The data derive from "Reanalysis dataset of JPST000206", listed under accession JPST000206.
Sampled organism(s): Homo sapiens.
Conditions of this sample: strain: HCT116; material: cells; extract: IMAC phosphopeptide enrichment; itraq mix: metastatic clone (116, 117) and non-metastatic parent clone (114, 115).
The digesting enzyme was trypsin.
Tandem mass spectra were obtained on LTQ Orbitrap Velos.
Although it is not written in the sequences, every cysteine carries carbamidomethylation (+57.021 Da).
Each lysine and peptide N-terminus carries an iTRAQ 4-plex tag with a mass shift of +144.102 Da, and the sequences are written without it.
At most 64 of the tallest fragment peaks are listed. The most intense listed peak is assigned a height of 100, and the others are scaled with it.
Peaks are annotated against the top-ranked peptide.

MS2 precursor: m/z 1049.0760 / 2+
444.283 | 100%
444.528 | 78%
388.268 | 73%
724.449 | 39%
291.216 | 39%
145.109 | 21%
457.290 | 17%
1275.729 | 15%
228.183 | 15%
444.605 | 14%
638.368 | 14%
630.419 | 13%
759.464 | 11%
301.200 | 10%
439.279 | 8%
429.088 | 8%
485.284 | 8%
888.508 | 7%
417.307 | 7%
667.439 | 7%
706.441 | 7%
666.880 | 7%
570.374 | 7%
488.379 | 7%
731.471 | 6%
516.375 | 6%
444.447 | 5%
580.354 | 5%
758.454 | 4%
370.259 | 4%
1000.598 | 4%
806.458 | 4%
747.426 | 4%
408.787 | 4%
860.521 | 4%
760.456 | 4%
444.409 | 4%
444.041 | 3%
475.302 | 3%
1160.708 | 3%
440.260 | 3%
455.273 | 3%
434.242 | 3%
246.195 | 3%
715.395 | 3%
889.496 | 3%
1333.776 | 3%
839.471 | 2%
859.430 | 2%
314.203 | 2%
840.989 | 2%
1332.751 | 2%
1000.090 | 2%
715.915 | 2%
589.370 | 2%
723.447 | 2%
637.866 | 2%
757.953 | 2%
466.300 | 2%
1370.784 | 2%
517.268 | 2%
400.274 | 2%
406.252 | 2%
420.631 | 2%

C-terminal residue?
Lysine, K.

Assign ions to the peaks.
145.109 (intact tag), 291.216 (y1), 370.259 (y2-H2O), 388.268 (y2), 417.307 (b1), 457.290 (y3-H3PO4), 488.379 (a2), 516.375 (b2), 517.268 (int(EKD)), 570.374 (y4-H3PO4), 630.419 (b3), 638.368 (b7++), 666.880 (b8++), 724.449 (y6-H3PO4), 731.471 (a4), 759.464 (b4), 760.456 (b4 isotope), 806.458 (b11-H3PO4++), 839.471 (y7-H3PO4), 860.521 (a5), 888.508 (b5), 889.496 (b5 isotope), 1000.090 (p-H3PO4++), 1000.598 (p-H3PO4++ isotope), 1160.708 (b6), 1275.729 (b7), 1332.751 (b8), 1333.776 (b8 isotope)

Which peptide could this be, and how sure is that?
KVNEEKDGPIS[+79.9663]PK
Certainty: high

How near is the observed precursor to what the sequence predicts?
By calculation the m/z is 1049.0756, which means an error of +0.4 ppm.

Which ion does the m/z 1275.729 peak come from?
m/z 1275.729 is identified as b7, representing the first 7 residues (KVNEEKD), charge 1+.

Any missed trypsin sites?
2 missed: after K1 and K6.